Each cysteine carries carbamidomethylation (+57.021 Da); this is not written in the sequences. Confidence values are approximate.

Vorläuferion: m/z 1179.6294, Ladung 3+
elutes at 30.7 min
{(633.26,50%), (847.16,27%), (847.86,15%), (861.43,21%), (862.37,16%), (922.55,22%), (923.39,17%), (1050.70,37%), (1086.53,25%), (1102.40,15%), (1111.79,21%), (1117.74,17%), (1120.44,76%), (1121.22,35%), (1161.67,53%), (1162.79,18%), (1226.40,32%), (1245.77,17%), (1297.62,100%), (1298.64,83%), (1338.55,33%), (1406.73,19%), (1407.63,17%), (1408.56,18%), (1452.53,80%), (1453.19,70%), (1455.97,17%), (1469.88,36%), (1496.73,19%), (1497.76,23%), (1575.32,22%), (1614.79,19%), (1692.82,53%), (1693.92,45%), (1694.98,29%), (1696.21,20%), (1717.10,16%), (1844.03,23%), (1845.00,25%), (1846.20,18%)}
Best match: VTTSPLPM(ox)KPIPQPVLQPVAQPNPQPMPPEYK as its M+1 isotope
Certainty: long shot
Runners-up: VTTSPLPM(ox)KPIPQPVLQ(deam)PVAQPNPQPMPPEYK - long shot; VTTSPLPM(ox)KPIPQPVLQPVAQPN(deam)PQPMPPEYK - long shot; VTTSPLPM(ox)KPIPQPVLQPVAQ(deam)PNPQPMPPEYK - long shot
What each peak is for the leading candidate: 633.26 is y5; 861.43 is y7; 1086.53 is y9; 1297.62 is y11; 1496.73 is y13; 1692.82 is y15; 847.16 is y15^2+; 1406.73 is b13; 1844.03 is b17; 922.55 is b17^2+; 1120.44 is b21^2+; 1338.55 is b25^2+; 1452.53 is b27^2+; 1408.56 is y12-17; 1298.64 is y11 13C; 1693.92 is y15 13C; 1845.00 is b17 13C

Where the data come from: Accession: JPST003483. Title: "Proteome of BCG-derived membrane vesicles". Sample organism: Mycobacterium tuberculosis variant bovis BCG. Conditions of this sample: strain: BCG; material: membrane vesicles; extract: SDS-PAGE in-gel tryptic digest. The proteins were cleaved with trypsin. Note that the instrument was LTQ Orbitrap Velos Pro. Low-resolution MS/MS; allow 0.5 m/z on fragment masses.